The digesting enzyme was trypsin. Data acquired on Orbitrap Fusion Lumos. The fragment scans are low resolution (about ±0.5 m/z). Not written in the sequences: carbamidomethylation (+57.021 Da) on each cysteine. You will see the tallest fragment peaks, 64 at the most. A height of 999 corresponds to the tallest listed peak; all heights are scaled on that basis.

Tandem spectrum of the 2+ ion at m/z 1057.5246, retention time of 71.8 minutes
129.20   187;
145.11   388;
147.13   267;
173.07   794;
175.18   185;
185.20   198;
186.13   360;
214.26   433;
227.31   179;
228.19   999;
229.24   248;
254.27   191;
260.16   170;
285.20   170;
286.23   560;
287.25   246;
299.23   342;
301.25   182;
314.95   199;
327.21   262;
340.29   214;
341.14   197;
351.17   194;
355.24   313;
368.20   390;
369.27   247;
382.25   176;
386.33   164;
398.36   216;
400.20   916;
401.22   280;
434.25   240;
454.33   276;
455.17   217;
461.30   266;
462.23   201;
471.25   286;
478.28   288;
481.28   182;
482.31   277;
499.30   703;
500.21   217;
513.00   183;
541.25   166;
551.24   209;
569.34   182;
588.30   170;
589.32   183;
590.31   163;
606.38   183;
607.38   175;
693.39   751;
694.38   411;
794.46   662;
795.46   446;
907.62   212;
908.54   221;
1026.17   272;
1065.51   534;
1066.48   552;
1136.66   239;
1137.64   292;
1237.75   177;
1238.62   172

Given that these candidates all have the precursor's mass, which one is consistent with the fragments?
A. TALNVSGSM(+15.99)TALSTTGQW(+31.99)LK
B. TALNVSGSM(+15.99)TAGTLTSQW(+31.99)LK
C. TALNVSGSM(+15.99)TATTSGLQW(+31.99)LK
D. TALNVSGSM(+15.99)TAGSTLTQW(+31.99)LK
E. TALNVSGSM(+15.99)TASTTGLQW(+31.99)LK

Answer: B
Matched b and y ions: 11 for A, 14 for B, 11 for C, 11 for D and 11 for E.

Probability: 90%
Assigned peaks: y1-H2O 129.20, a2 145.11, y1 147.13, b2 173.07, y2 260.16, b3 286.23, b4-H2O 382.25, b4 400.20, b4+i 401.22, y3-NH3 461.30, a5 471.25, y3 478.28, b5-H2O 481.28, b5-NH3 482.31, b5 499.30, b5+i 500.21, b6-NH3 569.34, y4-H2O 588.30, y4-NH3 589.32, y4 606.38, y5 693.39, y5+i 694.38, y6 794.46, y7 907.62, y9 1065.51, y10 1136.66, y11 1237.75, y11+i 1238.62